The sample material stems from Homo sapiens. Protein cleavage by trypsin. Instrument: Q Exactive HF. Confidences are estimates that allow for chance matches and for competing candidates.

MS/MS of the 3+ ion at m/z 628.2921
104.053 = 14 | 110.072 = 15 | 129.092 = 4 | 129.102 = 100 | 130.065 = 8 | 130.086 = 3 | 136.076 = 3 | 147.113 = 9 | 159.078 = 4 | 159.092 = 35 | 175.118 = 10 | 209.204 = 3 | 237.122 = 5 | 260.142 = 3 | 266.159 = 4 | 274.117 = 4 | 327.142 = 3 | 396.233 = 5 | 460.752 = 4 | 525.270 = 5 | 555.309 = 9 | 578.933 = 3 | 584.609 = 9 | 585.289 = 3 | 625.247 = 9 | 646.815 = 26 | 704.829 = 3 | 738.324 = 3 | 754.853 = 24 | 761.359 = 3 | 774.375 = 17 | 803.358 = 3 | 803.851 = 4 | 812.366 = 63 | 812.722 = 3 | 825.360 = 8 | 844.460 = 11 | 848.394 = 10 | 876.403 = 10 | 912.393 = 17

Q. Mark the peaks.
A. 812.366 y13++; 646.815 y10++; 754.853 y12++; 104.053 M immonium; 876.403 y14++; 175.118 y1; 584.609 y14+++; 525.270 y8++; 396.233 y6++; 803.851 y13-NH3++; 460.752 y7++; 260.142 b2; 803.358 y13-H2O++

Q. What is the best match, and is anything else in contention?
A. MKDTDNEEEIREAFR
Chance of being right: 99%